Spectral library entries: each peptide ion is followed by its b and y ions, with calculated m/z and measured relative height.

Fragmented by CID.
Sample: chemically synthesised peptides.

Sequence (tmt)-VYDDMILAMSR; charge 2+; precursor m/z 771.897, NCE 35
1368.674 / 9 <b10>; 1281.642 / 6 <b9>; 1214.554 / 60 <y10>; 1150.602 / 24 <b8>; 1079.564 / 23 <b7>
1051.491 / 23 <y9>; 966.480 / 38 <b6>; 936.464 / 90 <y8>; 853.396 / 34 <b5>; 821.437 / 100 <y7>
722.356 / 93 <b4>; 690.397 / 8 <y6>; 607.329 / 87 <b3>; 577.313 / 10 <y5>; 492.302 / 12 <b2>
464.229 / 10 <y4>; 393.191 / 2 <y3>; 329.239 / 25 <b1>; 262.151 / 1 <y2>

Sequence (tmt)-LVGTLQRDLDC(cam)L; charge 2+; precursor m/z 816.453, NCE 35
1340.774 / 2 <b10>; 1289.652 / 14 <y11>; 1190.583 / 12 <y10>; 1133.562 / 2 <y9>; 1112.662 / 3 <b8>
1032.514 / 2 <y8>; 919.430 / 3 <y7>; 841.534 / 4 <b6>; 791.372 / 4 <y6>; 750.906 / 86 <b11^2+>
713.476 / 5 <b5>; 670.890 / 100 <b10^2+>; 645.330 / 2 <y11^2+>; 635.271 / 3 <y5>; 613.377 / 6 <b9^2+>
600.392 / 7 <b4>; 595.795 / 1 <y10^2+>; 567.285 / 3 <y9^2+>; 556.835 / 19 <b8^2+>; 499.344 / 6 <b3>
460.219 / 2 <y7^2+>; 442.323 / 7 <b2>; 343.254 / 13 <b1>; 292.133 / 1 <y2>

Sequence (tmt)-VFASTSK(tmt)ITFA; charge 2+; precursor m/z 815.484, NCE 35
1301.730 / 64 <y10>; 1292.798 / 3 <b8>; 1179.714 / 3 <b7>; 1154.662 / 30 <y9>; 1083.625 / 36 <y8>
996.593 / 15 <y7>; 895.545 / 20 <y6>; 822.456 / 3 <b6>; 808.513 / 5 <y5>; 770.961 / 74 <b10^2+>
735.424 / 26 <b5>; 697.426 / 100 <b9^2+>; 651.369 / 2 <y10^2+>; 646.903 / 79 <b8^2+>; 634.376 / 15 <b4>
590.361 / 99 <b7^2+>; 547.344 / 25 <b3>; 542.316 / 1 <y8^2+>; 476.307 / 31 <b2>; 448.276 / 7 <y6^2+>
329.239 / 32 <b1>

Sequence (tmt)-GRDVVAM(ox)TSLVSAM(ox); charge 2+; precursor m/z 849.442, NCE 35
1532.830 / 6 <b13>; 1461.793 / 6 <b12>; 1374.761 / 30 <b11>; 1275.693 / 18 <b10>; 1162.609 / 6 <b9>
1140.564 / 6 <y11>; 1075.577 / 6 <b8>; 974.529 / 12 <b7>; 942.427 / 6 <y9>; 827.494 / 39 <b6>
766.919 / 85 <b13^2+>; 756.457 / 30 <b5>; 731.400 / 100 <b12^2+>; 724.355 / 6 <y7>; 706.350 / 3 <y13^2+>
687.884 / 79 <b11^2+>; 657.388 / 27 <b4>; 638.350 / 42 <b10^2+>; 623.307 / 3 <y6>; 581.808 / 27 <b9^2+>
558.320 / 64 <b3>; 538.292 / 6 <b8^2+>; 536.275 / 9 <y5>; 487.768 / 6 <b7^2+>; 443.293 / 6 <b2>
423.191 / 9 <y4>; 324.122 / 9 <y3>

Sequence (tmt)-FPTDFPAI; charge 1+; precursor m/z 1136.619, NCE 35
1005.524 / 11 <b7>; 934.487 / 3 <b6>; 837.434 / 51 <b5>; 760.388 / 15 <y7>; 690.366 / 100 <b4>
575.339 / 3 <b3>; 377.239 / 8 <b1>

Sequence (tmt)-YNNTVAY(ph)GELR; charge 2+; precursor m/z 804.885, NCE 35
1434.650 / 47 <b10>; 1321.566 / 100 <b9>; 1216.536 / 44 <y10>; 1192.524 / 14 <b8>; 1135.502 / 38 <b7>
1102.493 / 30 <y9>; 988.450 / 42 <y8>; 892.473 / 67 <b6>; 887.402 / 46 <y7>; 821.435 / 81 <b5>
788.334 / 79 <y6>; 722.367 / 58 <b4>; 717.297 / 43 <y5>; 621.319 / 46 <b3>; 551.750 / 4 <y9^2+>
507.276 / 39 <b2>; 474.267 / 22 <y4>; 417.246 / 5 <y3>; 394.671 / 4 <y6^2+>; 393.234 / 36 <b1>
288.203 / 84 <y2>

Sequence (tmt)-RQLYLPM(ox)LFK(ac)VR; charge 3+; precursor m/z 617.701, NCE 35
1061.618 / 3 <y8>; 948.534 / 40 <y7>; 903.561 / 61 <b5>; 851.481 / 12 <y6>; 838.992 / 13 <b11^2+>
790.477 / 32 <b4>; 789.457 / 32 <b10^2+>; 704.445 / 53 <y5>; 630.870 / 7 <b8^2+>; 627.414 / 4 <b3>
612.844 / 2 <y9^2+>; 591.361 / 37 <y4>; 574.328 / 34 <b7^2+>; 531.312 / 7 <y8^2+>; 514.330 / 5 <b2>
500.811 / 31 <b6^2+>; 474.770 / 69 <y7^2+>; 452.284 / 100 <b5^2+>; 444.293 / 17 <y3>; 426.244 / 2 <y6^2+>
395.742 / 56 <b4^2+>; 386.271 / 3 <b1>; 352.726 / 2 <y5^2+>; 314.211 / 11 <b3^2+>; 274.187 / 3 <y2>
257.669 / 5 <b2^2+>; 193.639 / 1 <b1^2+>; 175.119 / 2 <y1>

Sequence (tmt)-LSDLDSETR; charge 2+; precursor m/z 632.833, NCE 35
1090.547 / 8 <b8>; 989.499 / 66 <b7>; 922.411 / 14 <y8>; 860.456 / 6 <b6>; 835.379 / 3 <y7>
773.424 / 97 <b5>; 720.352 / 52 <y6>; 658.397 / 5 <b4>; 607.268 / 4 <y5>; 545.313 / 69 <b3>
492.241 / 100 <y4>; 430.286 / 3 <b2>; 405.209 / 1 <y3>; 343.254 / 8 <b1>; 276.167 / 54 <y2>
246.624 / 2 <y4^2+>

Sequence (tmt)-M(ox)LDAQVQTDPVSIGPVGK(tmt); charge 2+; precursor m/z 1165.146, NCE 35
1954.015 / 1 <b17>; 1896.994 / 2 <b16>; 1840.001 / 1 <y16>; 1724.974 / 10 <y15>; 1700.873 / 2 <b14>
1653.937 / 2 <y14>; 1643.851 / 5 <b13>; 1525.879 / 4 <y13>; 1443.735 / 6 <b11>; 1426.810 / 7 <y12>
1298.752 / 3 <y11>; 1247.614 / 27 <b9>; 1197.704 / 3 <y10>; 1132.587 / 100 <b8>; 1082.677 / 47 <y9>
1031.539 / 4 <b7>; 903.481 / 4 <b6>; 886.556 / 12 <y7>; 804.412 / 4 <b5>; 799.524 / 4 <y6>
686.440 / 24 <y5>; 629.418 / 6 <y4>; 605.317 / 6 <b3>; 433.297 / 5 <y2>; 376.276 / 1 <y1>